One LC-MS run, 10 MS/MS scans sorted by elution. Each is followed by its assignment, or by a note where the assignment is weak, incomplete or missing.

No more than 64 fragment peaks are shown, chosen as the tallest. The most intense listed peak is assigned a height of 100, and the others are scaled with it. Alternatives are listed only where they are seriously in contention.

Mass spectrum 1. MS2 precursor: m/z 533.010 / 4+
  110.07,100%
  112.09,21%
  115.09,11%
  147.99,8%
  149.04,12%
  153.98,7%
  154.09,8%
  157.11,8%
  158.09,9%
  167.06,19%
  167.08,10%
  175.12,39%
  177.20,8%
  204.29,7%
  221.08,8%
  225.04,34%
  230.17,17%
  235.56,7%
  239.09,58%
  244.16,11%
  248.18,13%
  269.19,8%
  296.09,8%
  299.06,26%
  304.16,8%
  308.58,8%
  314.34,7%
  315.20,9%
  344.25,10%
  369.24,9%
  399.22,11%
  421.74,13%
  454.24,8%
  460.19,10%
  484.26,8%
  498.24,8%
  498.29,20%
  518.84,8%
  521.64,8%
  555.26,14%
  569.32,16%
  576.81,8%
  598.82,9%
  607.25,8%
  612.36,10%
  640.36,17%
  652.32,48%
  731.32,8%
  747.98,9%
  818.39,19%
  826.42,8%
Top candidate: (tmt)-REAAANTNRPS(ph)PGGHER (very likely)
Fragment assignments:
ion	m/z
imm. H	110.07
imm. R-NH3	112.09
y1-H2O	157.11
y1-NH3	158.09
y1	175.12
tag ion	230.17
y2	304.16
b6(2+)	421.74
y4	498.24
b2-NH3	498.29
y5	555.26
b3-NH3	569.32
b9-NH3(2+)	598.82
b4-NH3	640.36
y6	652.32
y8-H3PO4	818.39

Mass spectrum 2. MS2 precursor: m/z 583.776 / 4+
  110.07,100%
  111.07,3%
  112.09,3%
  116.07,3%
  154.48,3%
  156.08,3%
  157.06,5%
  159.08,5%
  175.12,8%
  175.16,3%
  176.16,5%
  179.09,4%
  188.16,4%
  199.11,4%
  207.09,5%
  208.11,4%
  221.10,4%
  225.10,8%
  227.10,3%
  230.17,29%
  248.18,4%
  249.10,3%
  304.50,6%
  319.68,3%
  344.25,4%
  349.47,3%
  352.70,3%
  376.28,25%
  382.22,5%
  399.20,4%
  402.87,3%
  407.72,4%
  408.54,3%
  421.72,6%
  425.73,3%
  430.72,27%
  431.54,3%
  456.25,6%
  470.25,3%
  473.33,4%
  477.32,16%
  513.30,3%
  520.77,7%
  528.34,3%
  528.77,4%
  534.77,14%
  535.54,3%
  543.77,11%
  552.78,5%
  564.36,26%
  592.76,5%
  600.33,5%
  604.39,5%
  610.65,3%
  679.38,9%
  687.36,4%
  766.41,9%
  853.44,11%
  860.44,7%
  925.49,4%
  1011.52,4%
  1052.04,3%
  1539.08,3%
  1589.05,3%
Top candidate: (tmt)-RGSSSSS(ph)PEHSASSDSTK(tmt) (very likely) or (tmt)-RGSSSS(ph)SPEHSASSDSTK(tmt) (long shot)
Fragment assignments, taking the likeliest candidate:
ion	m/z
imm. H	110.07
imm. R-NH3	112.09
SA internal	159.08
PE-CO internal	199.11
HS-H2O internal	207.09
HS internal	225.10
PE internal	227.10
tag ion	230.17
b5(2+)	352.70
y1	376.28
b7-H3PO4(2+)	430.72
y2	477.32
b3-NH3	513.30
b9-H3PO4(2+)	543.77
y3	564.36
b9(2+)	592.76
b4-NH3	600.33
y4	679.38
b5-NH3	687.36
y5	766.41
y6	853.44
b7-H3PO4	860.44
y8	1011.52

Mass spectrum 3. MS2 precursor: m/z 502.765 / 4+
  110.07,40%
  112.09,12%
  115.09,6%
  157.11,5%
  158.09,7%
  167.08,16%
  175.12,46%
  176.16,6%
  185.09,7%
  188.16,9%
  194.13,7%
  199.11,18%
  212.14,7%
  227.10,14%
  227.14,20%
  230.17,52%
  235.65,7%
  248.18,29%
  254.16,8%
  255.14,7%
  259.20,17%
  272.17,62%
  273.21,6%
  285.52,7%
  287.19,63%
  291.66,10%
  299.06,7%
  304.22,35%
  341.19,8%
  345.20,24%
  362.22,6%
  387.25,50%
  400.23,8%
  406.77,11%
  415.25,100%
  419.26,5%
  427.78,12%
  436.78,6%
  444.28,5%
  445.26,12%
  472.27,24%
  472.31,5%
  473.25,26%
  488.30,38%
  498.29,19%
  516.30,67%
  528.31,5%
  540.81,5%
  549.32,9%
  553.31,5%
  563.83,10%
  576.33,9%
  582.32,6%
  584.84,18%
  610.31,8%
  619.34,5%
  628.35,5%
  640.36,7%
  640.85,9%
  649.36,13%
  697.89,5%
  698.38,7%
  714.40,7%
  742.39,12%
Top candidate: (tmt)-GQTPEAGADK(tmt)RS(ph)PR (near certain)
Fragment assignments:
ion	m/z
imm. R-NH3	112.09
y1-H2O	157.11
y1-NH3	158.09
y1	175.12
TP internal	199.11
PE internal	227.10
tag ion	230.17
y2-H2O	254.16
y2-NH3	255.14
a1	259.20
y2	272.17
b1	287.19
y3-H3PO4	341.19
a2	387.25
b2	415.25
y5-H3PO4(2+)	427.78
a3	488.30
b3-H2O	498.29
b3	516.30
y8-H3PO4(2+)	549.32
y9-H3PO4(2+)	584.84
y10-H3PO4(2+)	649.36
y11-H3PO4(2+)	697.89
b10-H2O(2+)	698.38
a5	714.40
b5	742.39

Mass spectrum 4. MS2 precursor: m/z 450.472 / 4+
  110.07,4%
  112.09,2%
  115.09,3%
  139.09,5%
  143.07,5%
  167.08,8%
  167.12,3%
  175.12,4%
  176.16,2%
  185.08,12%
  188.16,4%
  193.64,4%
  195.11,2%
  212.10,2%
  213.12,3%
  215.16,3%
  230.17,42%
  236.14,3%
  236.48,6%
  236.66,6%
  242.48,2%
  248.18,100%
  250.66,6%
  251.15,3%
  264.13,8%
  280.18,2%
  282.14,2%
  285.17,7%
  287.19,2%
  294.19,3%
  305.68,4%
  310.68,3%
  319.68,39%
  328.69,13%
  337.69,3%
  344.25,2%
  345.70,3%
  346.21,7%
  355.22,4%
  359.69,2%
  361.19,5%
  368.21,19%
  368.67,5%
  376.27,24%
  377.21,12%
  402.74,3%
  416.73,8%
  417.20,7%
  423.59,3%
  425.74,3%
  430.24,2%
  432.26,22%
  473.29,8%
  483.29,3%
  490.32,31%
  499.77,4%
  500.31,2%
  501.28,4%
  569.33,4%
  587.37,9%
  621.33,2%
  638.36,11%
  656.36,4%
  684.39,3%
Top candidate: (tmt)-RNS(ph)SPPPS(ph)PNK(tmt) (toss-up) or (tmt)-RNSS(ph)PPPS(ph)PNK(tmt) (long shot)
Fragment assignments, taking the likeliest candidate:
ion	m/z
imm. R-NH3	112.09
b1(2+)	193.64
tag ion	230.17
b2(2+)	250.66
SPP-H2O internal	264.13
SPP internal	282.14
b3-H3PO4(2+)	285.17
y3(2+)	294.19
b4-H3PO4(2+)	328.69
b4-H2O(2+)	368.67
y1	376.27
b5-H3PO4(2+)	377.21
b5-H2O(2+)	417.20
b6-H3PO4(2+)	425.74
y2-NH3	473.29
b2-NH3	483.29
y2	490.32
b2	500.31
b3-H3PO4	569.33
y3	587.37
b4-H3PO4	656.36

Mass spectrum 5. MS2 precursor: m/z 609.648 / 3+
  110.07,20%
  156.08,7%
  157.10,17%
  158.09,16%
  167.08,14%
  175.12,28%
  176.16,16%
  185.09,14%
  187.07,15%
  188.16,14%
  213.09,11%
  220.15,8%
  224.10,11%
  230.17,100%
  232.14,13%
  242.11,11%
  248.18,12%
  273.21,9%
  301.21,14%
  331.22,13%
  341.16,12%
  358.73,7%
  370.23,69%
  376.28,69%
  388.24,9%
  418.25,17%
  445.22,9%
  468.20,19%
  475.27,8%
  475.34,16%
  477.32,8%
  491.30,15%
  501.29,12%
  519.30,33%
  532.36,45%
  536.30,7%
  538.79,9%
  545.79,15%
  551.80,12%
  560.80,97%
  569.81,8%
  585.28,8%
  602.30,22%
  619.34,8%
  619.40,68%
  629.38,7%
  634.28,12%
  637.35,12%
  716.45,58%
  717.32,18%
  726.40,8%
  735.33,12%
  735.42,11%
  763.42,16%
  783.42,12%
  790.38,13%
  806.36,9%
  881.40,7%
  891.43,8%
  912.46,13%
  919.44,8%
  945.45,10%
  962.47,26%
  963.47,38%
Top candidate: (tmt)-AS(ph)PSTAGETPSGVK(tmt) (near certain)
Fragment assignments:
ion	m/z
PSG-H2O internal	224.10
tag ion	230.17
PSG internal	242.11
a1	273.21
b1	301.21
y5(2+)	358.73
b2-H3PO4	370.23
y1	376.28
b2	468.20
y2	475.34
y3	532.36
y4	619.40
b4-H2O	634.28
y5	716.45
b6-H3PO4	726.40
b5-H2O	735.33
b7-H3PO4	783.42
b6-H2O	806.36
b7	881.40
b8-H3PO4	912.46

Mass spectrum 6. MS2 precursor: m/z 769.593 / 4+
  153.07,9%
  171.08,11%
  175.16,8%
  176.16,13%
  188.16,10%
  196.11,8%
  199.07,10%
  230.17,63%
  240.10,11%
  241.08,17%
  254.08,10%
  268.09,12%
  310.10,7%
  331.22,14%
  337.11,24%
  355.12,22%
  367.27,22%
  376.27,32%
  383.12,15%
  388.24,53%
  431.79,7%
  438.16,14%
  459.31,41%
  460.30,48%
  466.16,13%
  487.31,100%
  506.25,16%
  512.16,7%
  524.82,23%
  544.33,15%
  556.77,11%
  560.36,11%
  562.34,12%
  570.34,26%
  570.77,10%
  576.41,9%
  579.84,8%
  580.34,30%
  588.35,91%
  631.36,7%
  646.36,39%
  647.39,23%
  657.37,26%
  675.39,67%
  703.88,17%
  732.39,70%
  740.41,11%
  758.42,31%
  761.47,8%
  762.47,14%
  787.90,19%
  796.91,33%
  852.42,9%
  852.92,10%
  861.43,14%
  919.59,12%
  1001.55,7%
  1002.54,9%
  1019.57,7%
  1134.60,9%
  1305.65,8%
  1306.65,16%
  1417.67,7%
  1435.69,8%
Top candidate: (tmt)-TGVTSTS(ph)DS(ph)EEEGDDQEGEK(tmt)K(tmt) (toss-up) or (tmt)-TGVTST(ph)S(ph)DSEEEGDDQEGEK(tmt)K(tmt) (long shot) or (tmt)-TGVTST(ph)SDS(ph)EEEGDDQEGEK(tmt)K(tmt) (long shot)
Fragment assignments, taking the likeliest candidate:
ion	m/z
tag ion	230.17
b1	331.22
y2(2+)	367.27
y1	376.27
b2	388.24
y3(2+)	431.79
a3	459.31
y4(2+)	460.30
b3	487.31
y5(2+)	524.82
GEK(tmt) internal	544.33
a4	560.36
b4-H2O	570.34
y6-H2O(2+)	579.84
y6-NH3(2+)	580.34
b4	588.35
y7(2+)	646.36
a5	647.39
b5-H2O	657.37
b5	675.39
y8(2+)	703.88
y9(2+)	732.39
b6-H2O	758.42
y10-H2O(2+)	787.90
y10(2+)	796.91
y11-H2O(2+)	852.42
y11-NH3(2+)	852.92
y11(2+)	861.43
y4	919.59

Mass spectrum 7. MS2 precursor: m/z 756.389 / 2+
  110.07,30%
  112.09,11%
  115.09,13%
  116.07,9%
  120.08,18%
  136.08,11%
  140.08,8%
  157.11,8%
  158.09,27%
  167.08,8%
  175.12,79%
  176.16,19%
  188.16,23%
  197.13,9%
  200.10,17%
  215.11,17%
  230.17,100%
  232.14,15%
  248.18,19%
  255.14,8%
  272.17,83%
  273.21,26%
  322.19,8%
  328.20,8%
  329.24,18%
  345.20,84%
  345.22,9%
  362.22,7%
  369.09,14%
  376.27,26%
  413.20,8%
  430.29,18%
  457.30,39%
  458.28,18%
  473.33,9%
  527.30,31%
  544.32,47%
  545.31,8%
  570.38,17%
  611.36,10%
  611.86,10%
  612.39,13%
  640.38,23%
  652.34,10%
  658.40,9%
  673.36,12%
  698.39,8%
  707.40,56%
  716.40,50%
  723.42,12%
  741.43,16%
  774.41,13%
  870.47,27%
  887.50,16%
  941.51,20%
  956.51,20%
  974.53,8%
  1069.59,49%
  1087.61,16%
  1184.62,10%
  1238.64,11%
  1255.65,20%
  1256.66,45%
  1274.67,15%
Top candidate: (tmt)-DLS(ph)LTEAQIGR (very likely) or (tmt)-DLSLT(ph)EAQIGR (long shot)
Fragment assignments, taking the likeliest candidate:
ion	m/z
imm. R-NH3	112.09
y1-H2O	157.11
y1-NH3	158.09
y1	175.12
AQ internal	200.10
y2-NH3	215.11
tag ion	230.17
y2	232.14
y3-NH3	328.20
b1	345.20
y3	345.22
a2	430.29
b2	458.28
b3-H3PO4	527.30
y5	544.32
b4-H3PO4	640.38
y6	673.36
p-H3PO4(2+)	707.40
b5-H3PO4	741.43
y7	774.41
b6-H3PO4	870.47
y8	887.50
b7-H3PO4	941.51
y9-H3PO4	956.51

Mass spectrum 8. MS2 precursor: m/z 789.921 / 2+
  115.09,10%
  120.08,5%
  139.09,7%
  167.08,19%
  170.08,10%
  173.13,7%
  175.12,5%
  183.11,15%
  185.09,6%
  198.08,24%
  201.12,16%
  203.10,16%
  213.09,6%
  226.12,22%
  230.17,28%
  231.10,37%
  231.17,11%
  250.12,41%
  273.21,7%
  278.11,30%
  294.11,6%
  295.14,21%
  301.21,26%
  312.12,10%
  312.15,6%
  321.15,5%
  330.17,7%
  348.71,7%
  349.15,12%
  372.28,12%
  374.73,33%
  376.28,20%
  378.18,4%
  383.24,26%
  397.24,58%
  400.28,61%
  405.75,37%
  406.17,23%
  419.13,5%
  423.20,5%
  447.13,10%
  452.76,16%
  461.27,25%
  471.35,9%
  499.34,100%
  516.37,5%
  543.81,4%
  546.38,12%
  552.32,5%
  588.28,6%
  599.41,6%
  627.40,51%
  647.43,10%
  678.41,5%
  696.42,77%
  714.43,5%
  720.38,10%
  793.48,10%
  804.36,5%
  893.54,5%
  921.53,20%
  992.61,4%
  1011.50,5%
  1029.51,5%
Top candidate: (tmt)-AVVQS(ph)PQVTEVL (near certain)
Fragment assignments:
ion	m/z
tag ion	230.17
y2	231.17
a1	273.21
b1	301.21
VTE-H2O internal	312.15
VTE internal	330.17
a2	372.28
b2	400.28
a3	471.35
b3	499.34
a4	599.41
b4	627.40
b5-H3PO4	696.42
b6-H3PO4	793.48
b7-H3PO4	921.53

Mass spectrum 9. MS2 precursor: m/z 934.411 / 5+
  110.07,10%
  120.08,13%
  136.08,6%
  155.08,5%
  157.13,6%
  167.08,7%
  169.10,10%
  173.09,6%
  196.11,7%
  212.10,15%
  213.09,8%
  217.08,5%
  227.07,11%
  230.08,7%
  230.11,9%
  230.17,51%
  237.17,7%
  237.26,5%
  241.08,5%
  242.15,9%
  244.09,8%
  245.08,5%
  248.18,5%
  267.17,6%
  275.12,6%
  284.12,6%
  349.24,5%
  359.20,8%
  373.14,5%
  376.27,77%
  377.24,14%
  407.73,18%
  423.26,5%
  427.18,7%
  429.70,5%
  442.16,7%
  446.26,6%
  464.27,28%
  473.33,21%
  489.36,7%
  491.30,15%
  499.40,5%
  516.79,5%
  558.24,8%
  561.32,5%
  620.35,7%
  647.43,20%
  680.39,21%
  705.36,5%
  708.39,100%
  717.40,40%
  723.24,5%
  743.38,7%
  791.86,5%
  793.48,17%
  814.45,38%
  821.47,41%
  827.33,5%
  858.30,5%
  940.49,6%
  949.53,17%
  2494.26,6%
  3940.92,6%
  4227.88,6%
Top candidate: (tmt)-FSPFLQT(ph)AEDNTQDEVAGAPADHHGPSDEEQGS(ph)PPEDK(tmt) (likely)
Fragment assignments:
ion	m/z
imm. H	110.07
imm. F	120.08
GP internal	155.08
AP internal	169.10
TQ-H2O internal	212.10
ED-CO internal	217.08
ED-H2O internal	227.07
DN internal	230.08
TQ internal	230.11
tag ion	230.17
LQ internal	242.15
QD internal	244.09
ED internal	245.08
HH internal	275.12
PAD internal	284.12
a1	349.24
y4(2+)	359.20
QDE internal	373.14
y1	376.27
b1	377.24
y5(2+)	407.73
b2-H2O	446.26
b2	464.27
y2	491.30
PADHH internal	558.24
b3	561.32
y3	620.35
a4	680.39
b4	708.39
y4	717.40
a5	793.48
y5	814.45
b5	821.47
y7-H3PO4	940.49
b6	949.53

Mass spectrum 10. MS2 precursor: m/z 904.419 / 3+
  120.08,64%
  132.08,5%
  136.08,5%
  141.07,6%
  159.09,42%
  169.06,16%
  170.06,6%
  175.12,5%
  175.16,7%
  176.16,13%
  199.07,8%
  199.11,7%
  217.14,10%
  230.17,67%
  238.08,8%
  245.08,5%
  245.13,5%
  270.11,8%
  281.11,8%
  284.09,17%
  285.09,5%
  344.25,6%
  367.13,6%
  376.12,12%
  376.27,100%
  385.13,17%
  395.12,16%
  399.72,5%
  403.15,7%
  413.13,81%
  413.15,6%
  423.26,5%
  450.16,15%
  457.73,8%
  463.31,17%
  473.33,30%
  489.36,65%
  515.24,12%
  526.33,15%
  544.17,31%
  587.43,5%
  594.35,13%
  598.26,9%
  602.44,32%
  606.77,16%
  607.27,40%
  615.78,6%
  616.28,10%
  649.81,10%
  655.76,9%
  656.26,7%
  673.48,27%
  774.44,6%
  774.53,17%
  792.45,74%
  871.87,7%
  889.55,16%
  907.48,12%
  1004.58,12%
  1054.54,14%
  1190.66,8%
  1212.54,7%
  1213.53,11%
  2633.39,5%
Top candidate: (tmt)-RGTGQS(ph)DDS(ph)DIWDDTALIK(tmt) (likely) or (tmt)-RGT(ph)GQSDDS(ph)DIWDDTALIK(tmt) (long shot)
Fragment assignments, taking the likeliest candidate:
ion	m/z
imm. W	159.09
tag ion	230.17
y1	376.27
b6-H3PO4(2+)	399.72
DDTA internal	403.15
y2	489.36
b3-H2O	526.33
y3	602.44
b10-H3PO4(2+)	655.76
y4	673.48
y5	774.53
y6	889.55
y7	1004.58
y8	1190.66

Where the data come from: Species sampled: Homo sapiens. Sample conditions: strain: KKU-100; material: biliary tract cancer cells; extract: IMAC phosphopeptide enrichment. For digestion, trypsin was used. Mass spectrometer: Q Exactive.